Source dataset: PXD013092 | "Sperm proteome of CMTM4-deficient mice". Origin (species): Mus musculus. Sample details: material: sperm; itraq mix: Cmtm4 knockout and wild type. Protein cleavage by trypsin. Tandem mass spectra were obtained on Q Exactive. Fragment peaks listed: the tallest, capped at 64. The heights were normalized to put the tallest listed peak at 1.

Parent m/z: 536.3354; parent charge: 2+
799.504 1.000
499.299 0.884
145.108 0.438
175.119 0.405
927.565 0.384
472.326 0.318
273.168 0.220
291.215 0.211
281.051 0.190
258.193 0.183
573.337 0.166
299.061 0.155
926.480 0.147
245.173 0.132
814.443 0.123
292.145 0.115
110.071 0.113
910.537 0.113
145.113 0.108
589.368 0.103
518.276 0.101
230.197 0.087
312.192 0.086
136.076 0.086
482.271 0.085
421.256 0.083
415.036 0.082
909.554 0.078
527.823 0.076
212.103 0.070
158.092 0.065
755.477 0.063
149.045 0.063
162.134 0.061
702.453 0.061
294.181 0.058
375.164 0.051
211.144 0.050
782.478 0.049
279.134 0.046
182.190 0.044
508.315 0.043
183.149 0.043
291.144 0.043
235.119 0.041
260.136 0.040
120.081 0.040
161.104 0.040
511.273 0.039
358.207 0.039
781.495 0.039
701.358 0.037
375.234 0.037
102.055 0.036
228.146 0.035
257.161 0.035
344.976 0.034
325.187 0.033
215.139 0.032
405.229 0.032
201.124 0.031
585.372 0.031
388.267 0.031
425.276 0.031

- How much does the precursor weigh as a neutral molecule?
  Result 1070.656 Da; calc: (m/z − 1.00728) × 2.

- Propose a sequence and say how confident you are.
  (itraq4)-QPLTITVR 99%

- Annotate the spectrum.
  145.108 (tag ion), 158.092 (y1-NH3), 175.119 (y1), 245.173 (a1), 257.161 (y2-NH3), 273.168 (b1), 294.181 (int. PLT-H2O), 312.192 (int. PLT), 358.207 (y3-NH3), 375.234 (y3), 425.276 (int. PLTI), 527.823 (p-NH3++), 589.368 (y5), 702.453 (y6), 781.495 (y7-H2O), 782.478 (y7-NH3), 799.504 (y7)

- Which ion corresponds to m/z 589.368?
  The ion y5 gives the peak at m/z 589.368; it corresponds to the last 5 residues (TITVR), charge 1+.